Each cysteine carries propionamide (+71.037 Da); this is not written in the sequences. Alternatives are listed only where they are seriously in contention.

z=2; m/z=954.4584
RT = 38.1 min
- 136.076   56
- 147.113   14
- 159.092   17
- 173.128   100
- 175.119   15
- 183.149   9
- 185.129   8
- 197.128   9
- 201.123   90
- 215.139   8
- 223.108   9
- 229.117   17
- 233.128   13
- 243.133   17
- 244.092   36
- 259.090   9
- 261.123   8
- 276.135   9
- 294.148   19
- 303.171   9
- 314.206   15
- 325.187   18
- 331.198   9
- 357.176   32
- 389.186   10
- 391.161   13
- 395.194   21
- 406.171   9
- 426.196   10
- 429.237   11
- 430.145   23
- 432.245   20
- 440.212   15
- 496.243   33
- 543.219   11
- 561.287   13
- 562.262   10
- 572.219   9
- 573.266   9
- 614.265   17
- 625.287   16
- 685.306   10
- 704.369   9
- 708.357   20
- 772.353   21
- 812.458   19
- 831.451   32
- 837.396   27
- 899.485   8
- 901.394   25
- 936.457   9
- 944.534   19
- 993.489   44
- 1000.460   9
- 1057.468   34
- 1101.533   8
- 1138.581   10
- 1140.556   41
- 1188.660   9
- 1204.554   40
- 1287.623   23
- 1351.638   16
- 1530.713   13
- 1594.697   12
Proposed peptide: SLIDQFFGVEFETTM[+15.9949]K
Estimated confidence: 99%
Other candidates: -
PTMs: oxidation on M15
Precursor error: -0.0 ppm
Share of listed intensity explained: 60%
Cleavages seen: 14 of 15
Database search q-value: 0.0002
Stretches of unproven order: S1-L2
Interpreted peaks: 173.128 a2; 201.123 b2; 993.489 y9-CH4SO; 1140.556 y10-CH4SO; 1204.554 y10; 1057.468 y9; 496.243 y4; 357.176 int IDQ; 837.396 y7-CH4SO; 901.394 y7; 1287.623 y11-CH4SO; 772.353 y6; 395.194 y3; 432.245 y4-CH4SO; 708.357 y6-CH4SO; 294.148 y2; 1351.638 y11; 625.287 y5; 314.206 b3; 147.113 y1; 561.287 y5-CH4SO; 1530.713 y13-CH4SO; 391.161 int DQF; 1594.697 y13; 429.237 b4; 276.135 y2-H2O; 1000.460 y8; 331.198 y3-CH4SO; 704.369 b6

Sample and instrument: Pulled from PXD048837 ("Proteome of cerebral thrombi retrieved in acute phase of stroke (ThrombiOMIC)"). Sample: Homo sapiens. Experimental condition: material: cerebral thrombus; clinical group: acute ischemic stroke with large vessel occlusion; treatment: mechanical thrombectomy; extract: gel portion 130-40 kDa, in-gel tryptic digest. Proteins were cut into peptides with trypsin. For these measurements the instrument was Q Exactive and fragmentation was done by HCD.